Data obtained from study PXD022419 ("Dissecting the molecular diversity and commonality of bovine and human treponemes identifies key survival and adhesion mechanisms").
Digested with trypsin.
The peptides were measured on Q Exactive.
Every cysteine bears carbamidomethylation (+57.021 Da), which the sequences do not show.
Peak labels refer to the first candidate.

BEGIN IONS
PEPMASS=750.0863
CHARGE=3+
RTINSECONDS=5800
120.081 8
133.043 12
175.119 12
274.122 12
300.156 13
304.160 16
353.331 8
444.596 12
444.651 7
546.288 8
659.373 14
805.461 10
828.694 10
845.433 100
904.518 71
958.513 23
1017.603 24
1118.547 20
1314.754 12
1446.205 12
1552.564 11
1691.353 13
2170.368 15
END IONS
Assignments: {"175.119": "y1", "304.160": "y2", "546.288": "y4", "659.373": "y5", "845.433": "y7", "958.513": "y8", "1118.547": "y9", "805.461": "b8", "904.518": "b9", "1017.603": "b10", "274.122": "int(LC)", "300.156": "int(GLE)", "133.043": "C(cam) immonium"}
Interpretation: LALAHGLEVILCIGELLEER
How sure: high, 99%
Other possibilities: nothing close
Molecular formula: C100H170N26O30S; Error: +3.3 ppm; Explained intensity: 76%; From protein: Triosephosphate isomerase (tpiA, A0A0B7GU76); Observed mass: 2247.237 Da